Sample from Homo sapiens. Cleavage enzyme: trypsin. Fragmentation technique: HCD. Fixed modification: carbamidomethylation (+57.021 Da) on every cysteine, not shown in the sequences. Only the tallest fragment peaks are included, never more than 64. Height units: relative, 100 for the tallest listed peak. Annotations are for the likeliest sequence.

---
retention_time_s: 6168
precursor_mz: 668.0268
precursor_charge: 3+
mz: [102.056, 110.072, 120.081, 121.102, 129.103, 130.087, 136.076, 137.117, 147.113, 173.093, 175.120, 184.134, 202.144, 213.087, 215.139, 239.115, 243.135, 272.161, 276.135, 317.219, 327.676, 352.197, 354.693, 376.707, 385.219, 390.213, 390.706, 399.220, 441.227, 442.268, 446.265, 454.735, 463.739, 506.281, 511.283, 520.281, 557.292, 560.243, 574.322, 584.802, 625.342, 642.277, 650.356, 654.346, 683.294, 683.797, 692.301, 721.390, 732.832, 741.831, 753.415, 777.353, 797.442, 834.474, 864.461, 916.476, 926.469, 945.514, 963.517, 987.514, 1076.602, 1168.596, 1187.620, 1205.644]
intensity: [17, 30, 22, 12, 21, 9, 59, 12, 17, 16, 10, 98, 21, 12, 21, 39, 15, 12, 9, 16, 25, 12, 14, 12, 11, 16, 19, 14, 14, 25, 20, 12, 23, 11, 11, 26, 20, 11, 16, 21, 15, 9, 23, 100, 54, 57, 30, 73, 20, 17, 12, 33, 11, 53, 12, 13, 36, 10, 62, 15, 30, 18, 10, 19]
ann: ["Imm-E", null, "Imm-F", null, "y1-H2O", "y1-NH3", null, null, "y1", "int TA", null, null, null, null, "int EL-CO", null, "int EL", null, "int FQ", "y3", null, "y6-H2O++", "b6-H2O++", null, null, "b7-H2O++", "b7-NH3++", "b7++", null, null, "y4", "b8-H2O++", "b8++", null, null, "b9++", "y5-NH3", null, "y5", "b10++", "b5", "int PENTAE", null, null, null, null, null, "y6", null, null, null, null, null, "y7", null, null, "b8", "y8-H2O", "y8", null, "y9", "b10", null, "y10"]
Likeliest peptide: RKPENTAELEIFQEGIK
Posterior probability: 99%
Alternatives: none
Molecular formula: C88H144N24O29 | Calculated mass: 2001.0531 Da | Precursor error: +2.7 ppm | Bond coverage: 10 of 16 | Taxon: Homo sapiens | Order not shown by the fragments: R1-N5, T6-A7, G15-I16